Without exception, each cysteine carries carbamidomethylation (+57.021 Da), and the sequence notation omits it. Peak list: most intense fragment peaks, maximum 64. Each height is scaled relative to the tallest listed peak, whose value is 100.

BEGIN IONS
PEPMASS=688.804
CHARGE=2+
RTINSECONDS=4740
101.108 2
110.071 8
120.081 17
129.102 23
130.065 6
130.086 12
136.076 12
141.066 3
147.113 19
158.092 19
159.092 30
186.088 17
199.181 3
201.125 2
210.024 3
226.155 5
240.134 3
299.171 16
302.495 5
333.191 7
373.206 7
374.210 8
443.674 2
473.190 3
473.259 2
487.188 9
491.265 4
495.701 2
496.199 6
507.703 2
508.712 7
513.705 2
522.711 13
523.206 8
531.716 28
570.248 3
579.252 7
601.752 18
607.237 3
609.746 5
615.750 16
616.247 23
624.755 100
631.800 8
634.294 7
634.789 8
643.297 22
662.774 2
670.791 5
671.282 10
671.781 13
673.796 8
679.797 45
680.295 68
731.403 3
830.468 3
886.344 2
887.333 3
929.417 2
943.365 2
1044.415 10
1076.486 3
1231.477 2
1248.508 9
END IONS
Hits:
1. NALFCLESAWK plus a potassium ion in place of a proton (+37.956 Da), site not determined, very likely
From protein: Alpha-2-macroglobulin (A2M, P01023); Position in protein: 1123-1133; Observed mass: 1375.593 Da
Marked peaks: [(101.108, "Imm-K"), (120.081, "Imm-F"), (129.102, "y1-H2O"), (130.086, "y1-NH3"), (147.113, "y1"), (158.092, "a2"), (159.092, "Imm-W"), (186.088, "b2"), (299.171, "b3"), (333.191, "y2"), (473.259, "y4-H2O"), (491.265, "y4"), (679.797, "precursor-H2O^2"), (680.295, "precursor-NH3^2"), (886.344, "b7"), (1044.415, "b9")]

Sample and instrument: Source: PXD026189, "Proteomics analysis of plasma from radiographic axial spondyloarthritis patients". The sample derives from Homo sapiens. The digesting enzyme was trypsin. Measured on Q Exactive HF.